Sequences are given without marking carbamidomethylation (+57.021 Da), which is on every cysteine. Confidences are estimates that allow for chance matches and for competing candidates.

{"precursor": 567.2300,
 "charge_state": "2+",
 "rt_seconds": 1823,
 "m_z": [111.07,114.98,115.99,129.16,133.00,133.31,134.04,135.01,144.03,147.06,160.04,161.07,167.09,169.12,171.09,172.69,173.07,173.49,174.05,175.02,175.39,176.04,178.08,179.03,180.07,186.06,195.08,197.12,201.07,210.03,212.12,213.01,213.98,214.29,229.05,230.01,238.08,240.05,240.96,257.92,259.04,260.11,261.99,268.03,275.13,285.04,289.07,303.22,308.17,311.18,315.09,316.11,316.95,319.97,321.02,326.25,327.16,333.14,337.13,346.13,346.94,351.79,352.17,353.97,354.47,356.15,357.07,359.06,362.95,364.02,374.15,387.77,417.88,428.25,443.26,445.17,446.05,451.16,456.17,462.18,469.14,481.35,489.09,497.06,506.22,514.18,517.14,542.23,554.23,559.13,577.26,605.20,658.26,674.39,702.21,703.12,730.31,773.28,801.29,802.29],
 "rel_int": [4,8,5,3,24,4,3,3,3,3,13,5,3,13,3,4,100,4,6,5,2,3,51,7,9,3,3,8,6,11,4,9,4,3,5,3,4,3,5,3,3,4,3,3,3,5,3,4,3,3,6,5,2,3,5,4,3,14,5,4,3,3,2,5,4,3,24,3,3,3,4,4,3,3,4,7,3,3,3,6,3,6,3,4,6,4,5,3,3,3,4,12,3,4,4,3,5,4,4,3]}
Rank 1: VGGACCPVCPG
Assignment confidence: 0.99
Other contenders: none
Elemental formula: C44H72N14O15S3
Mass error: -0.8 ppm
Backbone bonds with an ion: 5 of 10
Neutral mass: 1132.445 Da
Peptide ends: one end was not made by the enzyme
Assignments:
mz,ion
129.16,a2
173.07,y2
186.06,a3
333.14,y3
445.17,b5
605.20,b6
702.21,b7
801.29,b8
802.29,b8 M+1

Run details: Proteolysis: trypsin. Precursor fragmentation: HCD. Fragment tolerance: 0.5 m/z.